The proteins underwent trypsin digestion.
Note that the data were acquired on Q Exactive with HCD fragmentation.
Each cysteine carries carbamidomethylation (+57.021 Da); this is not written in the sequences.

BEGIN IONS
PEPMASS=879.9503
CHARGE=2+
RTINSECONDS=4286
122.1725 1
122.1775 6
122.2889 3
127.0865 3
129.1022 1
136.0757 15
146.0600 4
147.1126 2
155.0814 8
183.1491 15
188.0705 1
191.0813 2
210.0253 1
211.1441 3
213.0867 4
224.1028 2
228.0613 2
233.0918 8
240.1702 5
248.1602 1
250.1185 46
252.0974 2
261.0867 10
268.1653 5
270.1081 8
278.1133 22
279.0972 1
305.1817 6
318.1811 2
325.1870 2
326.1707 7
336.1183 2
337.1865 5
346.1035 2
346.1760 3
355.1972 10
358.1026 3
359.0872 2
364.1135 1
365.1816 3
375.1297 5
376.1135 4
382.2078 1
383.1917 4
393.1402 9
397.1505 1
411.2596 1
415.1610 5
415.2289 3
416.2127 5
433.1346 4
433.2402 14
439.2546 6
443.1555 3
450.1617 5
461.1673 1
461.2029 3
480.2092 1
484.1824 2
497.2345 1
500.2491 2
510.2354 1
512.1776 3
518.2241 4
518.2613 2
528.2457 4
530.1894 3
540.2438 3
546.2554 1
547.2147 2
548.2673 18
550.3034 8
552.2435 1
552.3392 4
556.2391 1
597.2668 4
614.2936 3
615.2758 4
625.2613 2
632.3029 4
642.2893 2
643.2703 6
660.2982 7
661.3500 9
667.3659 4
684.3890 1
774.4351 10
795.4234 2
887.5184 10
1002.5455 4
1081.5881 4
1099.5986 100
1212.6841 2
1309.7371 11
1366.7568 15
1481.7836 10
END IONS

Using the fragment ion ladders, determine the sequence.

Precursor record: m/z 879.9503 | charge 2+ | neutral mass 1757.886 Da.

The y ladder begins at 19.018 (water plus a proton) and is read from the C-terminus:
y1 147.1126: +128.0948 = K
y2 248.1602: +101.0476 = T
y3 305.1817: +57.0215 = G
y4 433.2402: +128.0585 = Q
y5 548.2673: +115.0271 = D
y6 661.3500: +113.0827 = L/I
y7 774.4351: +113.0851 = L/I
y8 887.5184: +113.0833 = L/I
y9 1002.5455: +115.0271 = D
y10 1099.5986: +97.0531 = P
y11 1212.6841: +113.0855 = L/I
y12 1309.7371: +97.0530 = P
y13 1366.7568: +57.0197 = G
y14 1481.7836: +115.0268 = D
Last y -> MH+ (whole peptide): 277.11 = perhaps N + Y (order unknown)

For the b series, read from the N-terminus and start from a proton (1.007):
b2 278.1133: +277.1060 = perhaps N + Y (order unknown)
b3 393.1402: +115.0269 = D
b4 450.1617: +57.0215 = G
b5 547.2147: +97.0530 = P
b6 660.2982: +113.0835 = L/I

Together the steps give (277.1060 Da)DGPLPDLLLDQGTK, with each open stretch written as its mass. Leu and Ile weigh the same, so both are written L.

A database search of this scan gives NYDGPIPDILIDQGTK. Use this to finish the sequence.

- NY: calculated 277.106, observed 277.1060
Peptide mass: 1757.884 Da (calculated).

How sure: confident, 99%
Ion assignments: 127.0865: int. GP-CO, 129.1022: y_1-H2O, 136.0757: Y immonium, 147.1126: y_1, 155.0814: int. GP, 183.1491: int. PI-CO, 211.1441: int. PI, 213.0867: int. PD, 248.1602: y_2, 250.1185: a_2, 261.0867: b_2-NH3, 268.1653: int. GPI, 270.1081: int. DGP, 278.1133: b_2, 279.0972: int. YD, 305.1817: y_3, 326.1707: int. IPD, 336.1183: int. YDG, 375.1297: b_3-H2O, 376.1135: b_3-NH3, 383.1917: int. DGPI, 393.1402: b_3, 415.2289: y_4-H2O, 416.2127: y_4-NH3, 433.1346: b_4-NH3, 433.2402: y_4, 439.2546: int. IPDI, 450.1617: b_4, 530.1894: b_5-NH3, 547.2147: b_5, 548.2673: y_5, 550.3034: y_10(2+), 552.3392: int. PDILI, 632.3029: a_6, 642.2893: b_6-H2O, 643.2703: b_6-NH3, 660.2982: b_6, 661.3500: y_6, 667.3659: int. PDILID, 774.4351: y_7, 887.5184: y_8, 1002.5455: y_9, 1081.5881: y_10-H2O, 1099.5986: y_10, 1212.6841: y_11, 1309.7371: y_12, 1366.7568: y_13, 1481.7836: y_14